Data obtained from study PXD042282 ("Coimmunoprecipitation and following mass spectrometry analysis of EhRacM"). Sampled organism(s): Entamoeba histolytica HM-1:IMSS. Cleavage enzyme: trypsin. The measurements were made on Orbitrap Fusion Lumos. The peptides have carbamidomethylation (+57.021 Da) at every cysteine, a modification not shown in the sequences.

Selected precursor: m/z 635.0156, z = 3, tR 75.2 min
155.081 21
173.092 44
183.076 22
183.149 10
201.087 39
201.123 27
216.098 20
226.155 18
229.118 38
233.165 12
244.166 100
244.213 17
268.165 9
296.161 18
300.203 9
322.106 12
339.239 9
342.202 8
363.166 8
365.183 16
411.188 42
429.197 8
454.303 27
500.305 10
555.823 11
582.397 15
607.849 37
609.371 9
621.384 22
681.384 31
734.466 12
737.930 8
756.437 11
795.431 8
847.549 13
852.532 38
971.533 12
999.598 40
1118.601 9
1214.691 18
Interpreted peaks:
244.166 y2 +PK
454.303 y4 +PI
582.397 y5 +K
852.532 y8 +GNV
999.598 y9 +F
500.305 y9²⁺
1214.691 y11 +SQ
607.849 y11²⁺
681.384 y12²⁺ +F
737.930 y13²⁺ +L
795.431 y14²⁺ +D
201.087 b2 +EA
429.197 b4 +LD
226.155 y2-H2O
339.239 y3-H2O
555.823 y10-NH3²⁺
183.076 b2-H2O
296.161 b3-H2O
411.188 b4-H2O
173.092 a2
201.123 int(LD-CO)
216.098 int(SQ)
229.118 int(LD)
342.202 int(LDL)
363.166 int(FSQ)
Suggested sequence: EALDLFSQFGNVKPIPK
Match probability: 0.99
Elemental formula: C89H139N21O25
Error: -0.1 ppm
Bond coverage: 10 of 16
Organism: Entamoeba histolytica
Stretches of unproven order: E1-A2, S7-Q8, G10-V12, P14-I15, P16-K17